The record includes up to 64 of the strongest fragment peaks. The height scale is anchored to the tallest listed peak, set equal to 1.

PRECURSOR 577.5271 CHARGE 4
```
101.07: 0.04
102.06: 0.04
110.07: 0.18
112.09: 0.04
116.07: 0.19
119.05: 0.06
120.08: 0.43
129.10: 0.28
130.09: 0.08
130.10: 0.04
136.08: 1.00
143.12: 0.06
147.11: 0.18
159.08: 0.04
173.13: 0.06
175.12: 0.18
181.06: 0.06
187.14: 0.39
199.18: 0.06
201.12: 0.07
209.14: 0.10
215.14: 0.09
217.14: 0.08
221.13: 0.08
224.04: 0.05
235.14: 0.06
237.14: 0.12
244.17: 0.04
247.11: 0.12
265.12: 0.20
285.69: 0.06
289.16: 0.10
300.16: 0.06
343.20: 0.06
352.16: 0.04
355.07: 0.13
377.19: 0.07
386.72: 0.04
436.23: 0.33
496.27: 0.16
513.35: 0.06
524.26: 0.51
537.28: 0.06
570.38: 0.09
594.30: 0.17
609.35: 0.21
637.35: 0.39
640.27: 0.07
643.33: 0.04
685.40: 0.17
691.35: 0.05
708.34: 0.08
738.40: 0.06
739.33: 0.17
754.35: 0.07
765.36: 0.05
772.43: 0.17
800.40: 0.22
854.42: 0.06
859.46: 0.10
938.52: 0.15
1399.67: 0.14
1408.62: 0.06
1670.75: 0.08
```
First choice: RYGFIYVDRDNE[Methyl]GNGTFNR [0.70] / RYGFIYVDR[Methyl]DNEGNGTFNR [0.05] / RYGFIYVD[Methyl]RDNEGNGTFNR [0.05] / RYGFIYVDRD[Methyl]NEGNGTFNR [0.05]
Localization is not certain.
Source protein: Aryl-phospho-beta-D-glucosidase BglH (bglH, P40740)
Protein positions: 431-449
Organism: Bacillus subtilis
Fragment ions for the leading candidate: 112.09 = imm. R-17, 120.08 = imm. F, 136.08 = imm. Y, 159.08 = int GT, 175.12 = y1, 289.16 = y2, 377.19 = b3, 436.23 = y3, 496.27 = a4, 524.26 = b4, 537.28 = y4, 594.30 = y5, 609.35 = a5, 637.35 = b5, 708.34 = y6, 754.35 = y13(2+), 765.36 = y7, 1399.67 = b11, 1408.62 = y12, 1670.75 = y14

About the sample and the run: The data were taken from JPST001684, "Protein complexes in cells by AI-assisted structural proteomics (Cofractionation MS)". The sample originates from Bacillus subtilis subsp. subtilis str. 168. B. subtilis 168 cells crosslinked in cell with DSSO or untreated, lysed, native size-exclusion co-fractionation, trypsin digestion, C18 cleanup; label-free LC-MS/MS on Q Exactive HF with Ultimate 3000, 90 min gradient; MaxQuant peak lists. Sample details: strain: 168. The proteins had been digested by trypsin.